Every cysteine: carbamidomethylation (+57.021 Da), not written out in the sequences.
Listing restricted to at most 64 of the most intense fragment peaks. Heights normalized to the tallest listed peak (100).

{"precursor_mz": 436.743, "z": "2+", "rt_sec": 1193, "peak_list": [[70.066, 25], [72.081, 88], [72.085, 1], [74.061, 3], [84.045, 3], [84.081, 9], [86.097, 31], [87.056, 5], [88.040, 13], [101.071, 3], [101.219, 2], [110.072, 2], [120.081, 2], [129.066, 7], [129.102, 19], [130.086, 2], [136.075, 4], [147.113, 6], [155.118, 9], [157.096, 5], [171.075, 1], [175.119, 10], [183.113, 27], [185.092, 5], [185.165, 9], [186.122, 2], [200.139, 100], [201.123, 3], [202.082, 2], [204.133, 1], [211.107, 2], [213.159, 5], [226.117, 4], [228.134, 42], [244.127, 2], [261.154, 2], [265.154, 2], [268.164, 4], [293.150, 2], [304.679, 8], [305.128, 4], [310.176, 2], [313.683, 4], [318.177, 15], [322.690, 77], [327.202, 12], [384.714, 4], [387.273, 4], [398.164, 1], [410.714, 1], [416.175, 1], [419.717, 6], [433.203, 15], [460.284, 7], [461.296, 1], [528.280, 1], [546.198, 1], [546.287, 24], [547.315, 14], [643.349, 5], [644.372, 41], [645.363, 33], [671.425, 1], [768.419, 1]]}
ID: NLVIN[Deamidated]GNK (confident)
Elemental formula: C37H65N11O13
Calculated mass: 871.4763 Da
Matched intensity: 52%
Source protein: Glyceraldehyde-3-phosphate dehydrogenase (PSYICH_LOCUS6819, A0A9P0CQT7)
Location: 63-70
Species: Psylliodes chrysocephalus
Order not fixed by the main ion series: N1-L2
Peak assignments: 72.081 [immonium V], 84.081 [immonium K-NH3], 86.097 [immonium L/I], 87.056 [a1], 129.102 [y1-H2O], 130.086 [y1-NH3], 147.113 [y1], 185.165 [int(LV-CO)], 200.139 [a2], 211.107 [b2-NH3], 213.159 [int(LV)], 228.134 [b2], 244.127 [y2-NH3], 261.154 [y2], 310.176 [b3-NH3], 318.177 [y3], 327.202 [b3], 416.175 [y4-NH3], 433.203 [y4], 546.287 [y5]

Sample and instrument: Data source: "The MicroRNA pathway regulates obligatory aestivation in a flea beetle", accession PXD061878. The sample was obtained from Psylliodes chrysocephalus. Conditions of this sample: material: whole body, adult females (pool of 4). Digestion protease: trypsin. Acquisition details: instrument Q Exactive, fragmentation HCD.